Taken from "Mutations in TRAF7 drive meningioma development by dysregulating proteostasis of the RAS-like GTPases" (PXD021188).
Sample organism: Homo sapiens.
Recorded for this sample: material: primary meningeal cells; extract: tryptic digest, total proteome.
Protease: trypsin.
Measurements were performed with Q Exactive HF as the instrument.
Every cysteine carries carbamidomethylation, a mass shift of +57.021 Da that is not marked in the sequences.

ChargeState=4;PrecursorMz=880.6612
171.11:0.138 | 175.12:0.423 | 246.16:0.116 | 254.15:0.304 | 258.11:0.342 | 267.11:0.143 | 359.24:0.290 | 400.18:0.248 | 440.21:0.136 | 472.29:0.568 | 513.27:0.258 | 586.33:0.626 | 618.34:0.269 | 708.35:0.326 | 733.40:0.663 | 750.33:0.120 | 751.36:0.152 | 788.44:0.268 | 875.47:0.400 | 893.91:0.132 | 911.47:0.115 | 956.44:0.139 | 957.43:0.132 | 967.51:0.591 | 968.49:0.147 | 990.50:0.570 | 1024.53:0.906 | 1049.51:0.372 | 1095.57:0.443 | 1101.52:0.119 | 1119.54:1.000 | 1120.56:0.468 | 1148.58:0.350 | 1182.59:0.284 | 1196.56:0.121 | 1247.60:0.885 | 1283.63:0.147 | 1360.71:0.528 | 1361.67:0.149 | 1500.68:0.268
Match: GLTEGLHGFHVHEFGDNTAGCTSAGPHFNPLSR
P(correct): 0.90
Molecular formula: C153H223N47O48S
Monoisotopic mass: 3518.6174 Da
Matched intensity: 48%
Bond coverage: 14 of 32
Source protein: Superoxide dismutase [Cu-Zn] (SOD1, P00441)
Species: Homo sapiens
Residues the ladder does not order: G1-L2, T3-H10, H12-D16, N17-A19, G20-C21, P26-H27, P30-S32
Peak assignments: b(2)+ at 171.11; y(1)+ at 175.12; b(3)-H2O+ at 254.15; internal HE at 267.11; b(5)-H2O+ at 440.21; y(4)+ at 472.29; y(5)+ at 586.33; y(6)+ at 733.40; y(17)++ at 893.91; y(8)+ at 967.51; y(9)+ at 1024.53; b(10)+ at 1049.51; y(10)+ at 1095.57; b(11)+ at 1148.58; y(11)+ at 1182.59; y(12)+ at 1283.63; y(14)+ at 1500.68